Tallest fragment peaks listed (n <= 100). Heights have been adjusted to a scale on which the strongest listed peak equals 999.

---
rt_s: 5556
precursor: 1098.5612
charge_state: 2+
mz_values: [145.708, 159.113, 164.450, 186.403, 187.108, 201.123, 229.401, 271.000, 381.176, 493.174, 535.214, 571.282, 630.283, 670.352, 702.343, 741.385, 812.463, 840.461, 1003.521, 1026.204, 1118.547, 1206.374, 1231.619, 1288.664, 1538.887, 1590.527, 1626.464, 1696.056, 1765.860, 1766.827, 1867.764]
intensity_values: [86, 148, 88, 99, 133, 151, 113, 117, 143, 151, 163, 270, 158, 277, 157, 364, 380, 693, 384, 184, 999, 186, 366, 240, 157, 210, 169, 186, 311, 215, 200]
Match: EADRVVAVYDLGGGTFDISVL (confidence 90%)
Calculated monoisotopic mass: 2195.1110 Da | Explained intensity: 63% | Bond coverage: 9 of 20 | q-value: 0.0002 | Neutral mass: 2195.108 Da | Termini: one end was not made by the enzyme | Order not shown by the fragments: E1-V5, G13-D17, I18-L21
Peak identities: int SV-CO (159.113); int SV (187.108); int IS (201.123); b5+ (571.282); b6+ (670.352); b7+ (741.385); a8+ (812.463); b8+ (840.461); b9+ (1003.521); b10+ (1118.547); b11+ (1231.619); b12+ (1288.664); b17+ (1765.860)

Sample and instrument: The sample was sourced from Madurella mycetomatis. Peptides were produced with trypsin as the protease. Setup: Q Exactive, HCD.